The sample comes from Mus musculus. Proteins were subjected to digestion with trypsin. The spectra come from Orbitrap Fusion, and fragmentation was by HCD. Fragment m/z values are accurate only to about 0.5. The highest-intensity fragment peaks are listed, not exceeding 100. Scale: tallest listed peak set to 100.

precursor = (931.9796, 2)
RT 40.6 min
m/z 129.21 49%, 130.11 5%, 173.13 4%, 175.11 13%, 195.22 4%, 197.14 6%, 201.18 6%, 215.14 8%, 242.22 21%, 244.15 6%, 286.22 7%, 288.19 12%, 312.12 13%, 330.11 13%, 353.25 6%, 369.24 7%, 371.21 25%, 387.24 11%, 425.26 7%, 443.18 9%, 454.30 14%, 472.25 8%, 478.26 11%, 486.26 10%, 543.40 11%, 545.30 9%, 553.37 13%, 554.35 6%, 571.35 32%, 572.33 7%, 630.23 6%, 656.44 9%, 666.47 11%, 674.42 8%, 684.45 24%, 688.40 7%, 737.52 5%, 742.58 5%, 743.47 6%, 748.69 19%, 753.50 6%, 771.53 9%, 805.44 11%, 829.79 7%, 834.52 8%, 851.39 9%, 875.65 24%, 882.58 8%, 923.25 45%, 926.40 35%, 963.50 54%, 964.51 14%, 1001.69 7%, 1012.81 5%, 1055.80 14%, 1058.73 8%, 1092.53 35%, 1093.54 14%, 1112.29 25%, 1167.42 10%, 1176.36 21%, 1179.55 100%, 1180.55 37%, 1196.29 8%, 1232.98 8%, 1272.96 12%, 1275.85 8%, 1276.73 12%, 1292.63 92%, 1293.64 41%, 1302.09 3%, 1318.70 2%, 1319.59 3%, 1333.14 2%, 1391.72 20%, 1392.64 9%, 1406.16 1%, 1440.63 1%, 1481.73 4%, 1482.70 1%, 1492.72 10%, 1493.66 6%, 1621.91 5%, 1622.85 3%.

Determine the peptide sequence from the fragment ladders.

The precursor m/z of 931.9796 at charge 2+ translates to a neutral mass of 1861.945 Da.

y ladder from the C-terminus, baseline water + proton = 19.018:
y1 175.11: +156.09 = R
y2 288.19: +113.08 = L/I
y4 545.30: +257.11 = tentatively A + W, or E + K/Q, or R + T, order unknown
y5 674.42: +129.12 = E
y6 805.44: +131.02 = M
y8 963.50: +158.06 = tentatively A + S, or G + T, order unknown
y9 1092.53: +129.03 = E
y10 1179.55: +87.02 = S
y11 1292.63: +113.08 = L/I
y12 1391.72: +99.09 = V
y13 1492.72: +101.00 = T
y14 1621.91: +129.19 = E
Final y -> MH+: 241.04 = tentatively K/Q + L/I, order unknown

b series, read from the N-terminus, beginning at a proton (1.007):
b2 242.22: +241.21 = tentatively K/Q + L/I, order unknown
b3 371.21: +128.99 = E
b4 472.25: +101.04 = T
b5 571.35: +99.10 = V
b6 684.45: +113.10 = L/I
b7 771.53: +87.08 = S
b? 1058.73: +287.20 = tentatively M + R, or T + W, order unknown
b? 1318.70: +259.97 = tentatively E + M, or F + L/I, or L/I + M(+15.99), or P + Y, order unknown

So far the sequence reads (241.21 Da)ETVLSE(158.06 Da)ME(257.11 Da)LR, with masses in place of the unread parts. Mass does not tell L from I, so L stands for either.

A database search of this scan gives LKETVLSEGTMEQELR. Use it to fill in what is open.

241.21 Da is LK, whose residues add up to 241.179.
158.06 Da is GT, whose residues add up to 158.069.
257.11 Da is QE, whose residues add up to 257.101.
Calculated mass 1861.946 Da; observed 1861.945 Da.

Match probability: 0.99
Marked peaks:
* 175.11 = y1
* 242.22 = b2
* 288.19 = y2
* 353.25 = b3-H2O
* 371.21 = b3
* 454.30 = b4-H2O
* 472.25 = b4
* 543.40 = a5
* 545.30 = y4
* 553.37 = b5-H2O
* 571.35 = b5
* 572.33 = b5 M+1
* 656.44 = a6
* 666.47 = b6-H2O
* 674.42 = y5
* 684.45 = b6
* 743.47 = a7
* 753.50 = b7-H2O
* 771.53 = b7
* 805.44 = y6
* 875.65 = y15++
* 882.58 = b8-H2O
* 923.25 = precursor-H2O++
* 963.50 = y8
* 964.51 = y8 M+1
* 1058.73 = b10
* 1092.53 = y9
* 1093.54 = y9 M+1
* 1179.55 = y10
* 1180.55 = y10 M+1
* 1292.63 = y11
* 1293.64 = y11 M+1
* 1318.70 = b12
* 1391.72 = y12
* 1392.64 = y12 M+1
* 1492.72 = y13
* 1493.66 = y13 M+1
* 1621.91 = y14
* 1622.85 = y14 M+1